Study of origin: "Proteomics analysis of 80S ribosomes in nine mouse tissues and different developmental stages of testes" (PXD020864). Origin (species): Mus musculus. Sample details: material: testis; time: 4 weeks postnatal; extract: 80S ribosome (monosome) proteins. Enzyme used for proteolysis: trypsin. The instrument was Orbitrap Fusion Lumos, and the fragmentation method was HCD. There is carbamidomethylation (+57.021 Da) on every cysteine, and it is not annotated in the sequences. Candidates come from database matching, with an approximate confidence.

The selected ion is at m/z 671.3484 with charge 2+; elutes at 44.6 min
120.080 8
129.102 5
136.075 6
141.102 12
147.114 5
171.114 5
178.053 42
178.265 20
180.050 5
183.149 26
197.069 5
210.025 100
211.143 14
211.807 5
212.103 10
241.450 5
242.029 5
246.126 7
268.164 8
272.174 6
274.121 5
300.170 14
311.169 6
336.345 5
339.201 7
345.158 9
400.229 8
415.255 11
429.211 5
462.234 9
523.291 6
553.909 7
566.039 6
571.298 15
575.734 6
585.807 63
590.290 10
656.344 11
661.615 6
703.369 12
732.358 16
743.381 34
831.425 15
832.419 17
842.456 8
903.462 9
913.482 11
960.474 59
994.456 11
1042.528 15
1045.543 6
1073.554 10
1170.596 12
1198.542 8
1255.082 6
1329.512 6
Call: LWEAVSGAQPAGR
ID confidence: 90%
Modified residues: none | Elemental formula: C59H92N18O18 | Calculated monoisotopic mass: 1340.6837 Da | Precursor mass error: -1.1 ppm | Backbone bonds with an ion: 6 of 12 | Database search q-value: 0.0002 | Precursor neutral mass: 1340.682 Da | Order not shown by the fragments: L1-W2, V5-S6, A8-Q9, P10-R13
Ions assigned:
743.38	b7
1042.53	y11
300.17	b2
656.34	y7
913.48	y10
400.23	y4
842.46	y9
272.17	a2
429.21	b3
Apparently also in the isolation window: VAPLGAELQESAR (2+), giving b2 171.11, b3 268.16, y5 590.29, y6 703.37, y7 832.42, y9 960.47, y10 1073.55